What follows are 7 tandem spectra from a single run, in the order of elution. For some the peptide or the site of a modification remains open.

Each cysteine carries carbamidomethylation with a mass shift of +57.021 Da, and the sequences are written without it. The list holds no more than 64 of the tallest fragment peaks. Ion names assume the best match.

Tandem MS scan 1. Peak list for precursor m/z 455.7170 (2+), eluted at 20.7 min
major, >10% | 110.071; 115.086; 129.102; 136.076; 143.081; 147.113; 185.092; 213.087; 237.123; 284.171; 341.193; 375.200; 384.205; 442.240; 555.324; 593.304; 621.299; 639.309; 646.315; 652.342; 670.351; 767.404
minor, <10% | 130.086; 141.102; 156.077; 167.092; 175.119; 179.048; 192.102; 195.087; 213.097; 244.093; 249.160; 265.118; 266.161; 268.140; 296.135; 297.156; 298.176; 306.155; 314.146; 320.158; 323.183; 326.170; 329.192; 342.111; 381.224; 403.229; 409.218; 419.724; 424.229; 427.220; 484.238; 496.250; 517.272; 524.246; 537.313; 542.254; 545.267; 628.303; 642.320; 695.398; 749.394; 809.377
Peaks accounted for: y1 = 175.119 | y3 = 403.229 | y4 = 517.272 | y5 = 646.315 | y6 = 809.377 | b2 = 265.118 | y5-H2O = 628.303 | a2 = 237.123 | imm. Y = 136.076
Matches:
  TYENVER: 75%

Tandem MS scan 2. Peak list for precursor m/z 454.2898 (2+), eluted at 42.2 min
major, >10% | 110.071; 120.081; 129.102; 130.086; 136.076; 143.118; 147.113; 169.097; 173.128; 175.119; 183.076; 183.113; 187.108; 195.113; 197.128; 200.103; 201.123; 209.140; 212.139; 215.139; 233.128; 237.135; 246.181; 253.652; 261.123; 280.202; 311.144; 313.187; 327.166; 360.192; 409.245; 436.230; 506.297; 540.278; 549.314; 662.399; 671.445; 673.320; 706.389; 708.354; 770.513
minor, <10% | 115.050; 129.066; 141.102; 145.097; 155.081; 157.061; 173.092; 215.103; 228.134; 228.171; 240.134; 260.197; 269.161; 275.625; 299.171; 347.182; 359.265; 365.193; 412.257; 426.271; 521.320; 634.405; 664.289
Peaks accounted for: y1 = 147.113 | y2 = 246.181 | y3 = 359.265 | y6 = 671.445 | y7 = 770.513 | b2 = 237.135 | b3 = 365.193 | b4 = 436.230 | b5 = 549.314 | b6 = 662.399 | y1-H2O = 129.102 | y1-NH3 = 130.086 | y2-H2O = 228.171 | b3-H2O = 347.182 | a2 = 209.140 | a5 = 521.320 | a6 = 634.405 | int VQA = 299.171 | int QAL = 313.187 | int VQAL = 412.257 | int QALL = 426.271 | imm. H = 110.071
Matches:
  HVQALLVK: 99%
PTMs: none
Bond coverage: 7 of 7
Specificity: one end was not made by the enzyme

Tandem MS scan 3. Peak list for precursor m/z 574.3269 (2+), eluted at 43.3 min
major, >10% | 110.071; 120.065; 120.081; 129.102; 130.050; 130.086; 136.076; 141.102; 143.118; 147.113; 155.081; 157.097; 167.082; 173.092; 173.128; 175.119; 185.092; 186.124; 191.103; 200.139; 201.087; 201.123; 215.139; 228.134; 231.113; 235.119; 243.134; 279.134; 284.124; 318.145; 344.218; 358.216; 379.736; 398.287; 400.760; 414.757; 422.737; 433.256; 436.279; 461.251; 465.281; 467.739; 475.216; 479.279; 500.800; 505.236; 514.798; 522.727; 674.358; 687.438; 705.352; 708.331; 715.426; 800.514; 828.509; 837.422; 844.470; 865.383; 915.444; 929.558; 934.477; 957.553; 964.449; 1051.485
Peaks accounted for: y1 = 120.065 | y2 = 191.103 | b3 = 398.287 | b6 = 715.426 | b6(2+) = 358.216 | b7 = 828.509 | b7(2+) = 414.757 | b8 = 957.553 | b8(2+) = 479.279 | b9(2+) = 514.798 | y2-H2O = 173.092 | a7 = 800.514 | a8 = 929.558 | int PGY = 318.145 | imm. Y = 136.076
Matches:
  RLKPGYLEAT: 98%
PTMs: none
Bond coverage: 5 of 9
Specificity: one end was not made by the enzyme

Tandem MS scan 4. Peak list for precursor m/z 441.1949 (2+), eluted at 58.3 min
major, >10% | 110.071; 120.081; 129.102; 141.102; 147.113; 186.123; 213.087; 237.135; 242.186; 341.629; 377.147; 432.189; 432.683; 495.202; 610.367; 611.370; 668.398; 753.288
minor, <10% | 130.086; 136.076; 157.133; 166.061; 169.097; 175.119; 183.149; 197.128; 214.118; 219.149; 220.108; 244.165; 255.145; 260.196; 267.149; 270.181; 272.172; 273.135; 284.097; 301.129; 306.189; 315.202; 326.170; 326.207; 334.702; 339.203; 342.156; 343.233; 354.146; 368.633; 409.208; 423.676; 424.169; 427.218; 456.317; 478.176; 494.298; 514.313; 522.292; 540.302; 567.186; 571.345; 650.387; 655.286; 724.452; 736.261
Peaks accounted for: nothing assigned
Matches: no reliable match

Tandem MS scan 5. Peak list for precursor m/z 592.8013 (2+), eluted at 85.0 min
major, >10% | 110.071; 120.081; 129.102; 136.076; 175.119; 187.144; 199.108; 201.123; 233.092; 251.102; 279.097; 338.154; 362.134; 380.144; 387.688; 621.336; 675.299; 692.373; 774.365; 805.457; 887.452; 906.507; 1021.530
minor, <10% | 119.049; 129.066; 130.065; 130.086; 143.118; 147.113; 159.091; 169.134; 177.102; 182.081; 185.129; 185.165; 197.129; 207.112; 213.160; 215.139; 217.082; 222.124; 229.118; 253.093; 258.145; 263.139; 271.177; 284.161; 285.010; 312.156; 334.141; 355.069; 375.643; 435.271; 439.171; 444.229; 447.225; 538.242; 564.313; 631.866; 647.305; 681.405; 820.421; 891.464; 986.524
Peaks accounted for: y1 = 175.119 | y3 = 435.271 | y4 = 564.313 | y5 = 621.336 | y6 = 692.373 | y7 = 805.457 | y8 = 906.507 | y9 = 1021.530 | b2 = 279.097 | b3 = 380.144 | y2-NH3 = 271.177 | b3-H2O = 362.134 | a2 = 251.102 | int AG = 129.066 | int LA = 185.129 | int TL-CO = 187.144 | int TL-H2O = 197.129 | int TL = 215.139 | int DT = 217.082 | int GEF = 334.141 | int GEFI = 447.225 | imm. F = 120.081 | imm. Y = 136.076
Matches:
  YDTLAGEFIR: 99%
PTMs: none
Bond coverage: 8 of 9
Specificity: one end was not made by the enzyme

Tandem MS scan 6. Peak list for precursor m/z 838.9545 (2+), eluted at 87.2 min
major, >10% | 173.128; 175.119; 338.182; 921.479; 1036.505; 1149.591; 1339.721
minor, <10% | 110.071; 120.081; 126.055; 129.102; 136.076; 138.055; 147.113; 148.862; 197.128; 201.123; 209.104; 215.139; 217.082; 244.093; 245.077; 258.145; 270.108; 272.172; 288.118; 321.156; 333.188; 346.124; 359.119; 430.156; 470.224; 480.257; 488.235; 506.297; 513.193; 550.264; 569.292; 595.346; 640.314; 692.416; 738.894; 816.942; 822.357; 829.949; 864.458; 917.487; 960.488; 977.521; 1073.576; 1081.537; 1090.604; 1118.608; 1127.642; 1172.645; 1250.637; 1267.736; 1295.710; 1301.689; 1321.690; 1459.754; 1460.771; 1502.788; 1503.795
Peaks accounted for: y1 = 175.119 | y2 = 338.182 | y4 = 550.264 | y8 = 977.521 | y9 = 1090.604 | y13(2+) = 738.894 | b2 = 201.123 | b3 = 258.145 | b5 = 488.235 | b11 = 1127.642 | b13 = 1339.721 | b14 = 1502.788 | y2-NH3 = 321.156 | y8-NH3 = 960.488 | y8-H2O(2+) = 480.257 | y9-NH3 = 1073.576 | y10-NH3 = 1172.645 | y11-NH3 = 1301.689 | y13-NH3 = 1459.754 | b5-H2O = 470.224 | b6-H2O = 569.292 | a2 = 173.128 | parent-H2O(2+) = 829.949 | int TL-H2O = 197.128 | int TL = 215.139 | int GTE-H2O = 270.108 | int GTE = 288.118 | imm. Y = 136.076 | b14 13C = 1503.795
Matches:
  SIGTEVIGTLRPDYR: 99%
PTMs: none
Bond coverage: 8 of 14
Specificity: one end was not made by the enzyme

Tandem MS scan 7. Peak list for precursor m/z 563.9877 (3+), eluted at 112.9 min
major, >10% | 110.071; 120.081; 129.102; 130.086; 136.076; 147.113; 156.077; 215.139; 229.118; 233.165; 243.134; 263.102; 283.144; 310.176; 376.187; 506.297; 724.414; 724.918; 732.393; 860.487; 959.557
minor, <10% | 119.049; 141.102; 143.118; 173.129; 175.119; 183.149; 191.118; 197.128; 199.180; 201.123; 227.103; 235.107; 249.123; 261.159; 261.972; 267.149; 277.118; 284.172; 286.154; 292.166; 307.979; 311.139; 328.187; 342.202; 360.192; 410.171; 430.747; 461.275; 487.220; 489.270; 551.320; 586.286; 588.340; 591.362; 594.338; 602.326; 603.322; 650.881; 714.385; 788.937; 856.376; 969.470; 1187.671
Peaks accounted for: y1 = 147.113 | y2 = 310.176 | y4 = 506.297 | y6 = 732.393 | y7 = 860.487 | y7(2+) = 430.747 | y8 = 959.557 | y10 = 1187.671 | y10(2+) = 594.338 | y11(2+) = 650.881 | y12(2+) = 724.414 | y13(2+) = 788.937 | b2 = 243.134 | y1-H2O = 129.102 | y1-NH3 = 130.086 | y2-H2O = 292.166 | y4-NH3 = 489.270 | y6-H2O = 714.385 | a2 = 215.139 | int PV = 197.128 | int LD-CO = 201.123 | int PE = 227.103 | int LD = 229.118 | int FL-CO = 233.165 | int EF-CO = 249.123 | int FL = 261.159 | int EF = 277.118 | int DLV = 328.187 | int LDL = 342.202 | int PVY = 360.192 | int FLD = 376.187 | int PEPVY = 586.286 | imm. F = 120.081 | imm. Y = 136.076 | y12(2+) 13C = 724.918
Matches:
  LEFLDLVKPEPVYK: 99%
PTMs: none
Bond coverage: 10 of 13
Specificity: one end was not made by the enzyme

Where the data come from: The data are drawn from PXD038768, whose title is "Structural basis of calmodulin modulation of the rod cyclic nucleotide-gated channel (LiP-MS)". Species: Bos taurus. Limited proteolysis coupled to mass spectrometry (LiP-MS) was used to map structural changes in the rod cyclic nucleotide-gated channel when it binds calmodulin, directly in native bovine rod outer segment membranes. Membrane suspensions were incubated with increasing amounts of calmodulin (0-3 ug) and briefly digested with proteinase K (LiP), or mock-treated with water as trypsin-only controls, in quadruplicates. The sample: material: rod outer segment membranes. The peptides come from proteins digested with trypsin. Instrument = Orbitrap Exploris 480; fragmentation = HCD.